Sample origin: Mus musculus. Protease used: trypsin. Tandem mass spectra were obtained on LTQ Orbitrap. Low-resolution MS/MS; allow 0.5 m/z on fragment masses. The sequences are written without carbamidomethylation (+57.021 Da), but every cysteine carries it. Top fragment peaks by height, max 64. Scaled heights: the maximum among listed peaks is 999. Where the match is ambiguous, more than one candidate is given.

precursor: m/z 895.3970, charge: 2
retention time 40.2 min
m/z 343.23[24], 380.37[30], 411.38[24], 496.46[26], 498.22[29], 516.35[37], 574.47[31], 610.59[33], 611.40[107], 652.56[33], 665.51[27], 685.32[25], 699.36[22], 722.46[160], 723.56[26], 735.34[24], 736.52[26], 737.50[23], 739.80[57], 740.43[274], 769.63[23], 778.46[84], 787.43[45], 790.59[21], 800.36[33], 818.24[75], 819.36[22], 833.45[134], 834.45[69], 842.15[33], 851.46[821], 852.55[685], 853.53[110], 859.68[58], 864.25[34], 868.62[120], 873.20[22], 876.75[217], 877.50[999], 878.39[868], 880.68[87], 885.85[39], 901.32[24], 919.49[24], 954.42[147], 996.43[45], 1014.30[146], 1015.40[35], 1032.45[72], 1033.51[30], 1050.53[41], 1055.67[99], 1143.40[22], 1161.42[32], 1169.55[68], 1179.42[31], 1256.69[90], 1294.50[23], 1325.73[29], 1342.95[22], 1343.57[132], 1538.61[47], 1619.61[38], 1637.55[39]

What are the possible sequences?
ESTESSNTTIEDEDVK[Label:13C(6)]
Match confidence: 0.99
Alternatives: none close

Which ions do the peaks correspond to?
740.43: y6, 722.46: y6-H2O, 954.42: y8, 1343.57: y12, 611.40: y5, 1055.67: y9, 1256.69: y11, 778.46: y14-H2O++, 1032.45: b10-H2O, 1169.55: y10, 1538.61: b14, 787.43: y14++, 1050.53: b10, 1637.55: b15, 1619.61: b15-H2O, 516.35: b5-H2O, 1179.42: b11, 1325.73: y12-H2O, 496.46: y4, 723.56: y6-H2O isotope, 735.34: b7, 919.49: b9-H2O, 1294.50: b12

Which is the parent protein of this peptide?
Calcium/calmodulin-dependent protein kinase type II subunit delta (Camk2d, Q6PHZ2), residues 329 to 344.

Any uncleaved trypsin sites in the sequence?
Zero.